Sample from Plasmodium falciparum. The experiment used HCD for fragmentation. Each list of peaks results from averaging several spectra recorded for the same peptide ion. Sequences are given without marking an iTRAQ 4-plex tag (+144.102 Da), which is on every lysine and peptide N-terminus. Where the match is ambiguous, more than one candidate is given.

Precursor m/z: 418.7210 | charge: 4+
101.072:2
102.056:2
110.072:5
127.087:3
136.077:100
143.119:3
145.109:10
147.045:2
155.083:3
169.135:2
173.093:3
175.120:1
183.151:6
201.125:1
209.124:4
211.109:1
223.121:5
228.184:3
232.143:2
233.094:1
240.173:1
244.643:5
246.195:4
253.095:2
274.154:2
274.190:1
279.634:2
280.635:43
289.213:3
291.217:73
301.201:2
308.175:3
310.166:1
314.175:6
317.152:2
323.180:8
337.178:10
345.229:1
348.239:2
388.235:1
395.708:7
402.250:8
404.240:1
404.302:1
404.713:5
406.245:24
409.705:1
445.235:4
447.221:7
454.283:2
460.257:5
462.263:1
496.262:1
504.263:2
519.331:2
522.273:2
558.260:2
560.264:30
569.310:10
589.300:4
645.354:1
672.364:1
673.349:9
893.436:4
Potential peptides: {"YHDLYGPIYDK": 0.99}
Modified residues: only the fixed ones
Chemical formula: C74[13C]6H114N16[15N]2O21
Cleavages seen: 8 of 10
Residues whose order the peaks leave open: Y5-G6, P7-I8
Explained peaks:
110.072 H immonium
127.087 int. GP-CO
136.077 Y immonium
145.109 cleaved tag
155.083 int. GP
223.121 b2 2+
253.095 int. HD
274.190 y1-NH3
280.635 b3 2+
291.217 y1
308.175 b1
337.178 b4 2+
388.235 y2-H2O
406.245 y2
409.705 b5-H2O 2+
445.235 b2
447.221 b6 2+
560.264 b3
569.310 y3
645.354 a4
673.349 b4
893.436 b6